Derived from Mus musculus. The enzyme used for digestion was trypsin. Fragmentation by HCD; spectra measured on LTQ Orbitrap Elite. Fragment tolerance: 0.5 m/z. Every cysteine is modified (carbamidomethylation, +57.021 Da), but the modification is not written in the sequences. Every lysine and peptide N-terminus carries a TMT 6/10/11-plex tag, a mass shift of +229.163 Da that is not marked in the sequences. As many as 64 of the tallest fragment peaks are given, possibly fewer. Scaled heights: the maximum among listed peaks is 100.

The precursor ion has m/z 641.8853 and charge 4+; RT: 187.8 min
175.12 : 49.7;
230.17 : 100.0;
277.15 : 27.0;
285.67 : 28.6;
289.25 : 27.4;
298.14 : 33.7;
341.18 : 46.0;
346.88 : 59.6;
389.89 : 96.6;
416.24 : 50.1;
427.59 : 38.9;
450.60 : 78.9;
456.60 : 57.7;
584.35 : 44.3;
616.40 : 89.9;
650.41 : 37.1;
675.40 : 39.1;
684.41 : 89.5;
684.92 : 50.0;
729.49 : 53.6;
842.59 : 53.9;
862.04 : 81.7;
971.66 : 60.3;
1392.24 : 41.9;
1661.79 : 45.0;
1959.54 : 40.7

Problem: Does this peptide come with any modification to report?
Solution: No, none to report.

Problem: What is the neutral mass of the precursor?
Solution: M = (m/z − 1.00728) × 4 = 2563.512 Da.

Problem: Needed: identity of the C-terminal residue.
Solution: Arginine, i.e. R.

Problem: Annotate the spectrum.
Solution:
- 175.12: y1
- 277.15: b3^2
- 341.18: b4^2
- 416.24: b2
- 584.35: b6^2
- 616.40: y5
- 650.41: b13^3
- 684.41: b8^2
- 729.49: y6
- 842.59: y7
- 862.04: b11^2
- 971.66: y8

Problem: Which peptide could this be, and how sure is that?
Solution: GEHQKELSILELLNTLLR
Probability correct: 0.99

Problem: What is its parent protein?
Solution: Myb-binding protein 1A (Mybbp1a, Q7TPV4), residues 1074 to 1091.

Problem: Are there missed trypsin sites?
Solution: Missed after K5; count 1.